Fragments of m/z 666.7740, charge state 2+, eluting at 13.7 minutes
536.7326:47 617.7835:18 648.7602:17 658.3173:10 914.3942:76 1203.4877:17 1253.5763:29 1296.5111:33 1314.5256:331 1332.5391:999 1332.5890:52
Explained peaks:
y7: 914.3942
y9++: 536.7326
y10: 1203.4877
p-H3PO4++: 617.7835
p: 1332.5391
Peptide call: EMGTPGY[+79.9663]RGER
Posterior probability: 90%
PTMs: phosphorylation on Y7 | Elemental formula: C51H82N17O21PS | Calculated mass: 1331.5330 Da | Mass error: +0.4 ppm | Intensity explained: 71% | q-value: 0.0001 | From protein: Ribosomal protein uL30-like (RPL7L1, Q6DKI1) | Stretches of unproven order: G3-T4, P5-R11

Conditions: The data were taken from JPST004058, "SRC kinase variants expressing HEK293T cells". The sample was prepared from Homo sapiens. Sample details: strain: HEK293T; material: cell lysate; extract: TiO2 phosphopeptide enrichment. The digesting enzyme was trypsin.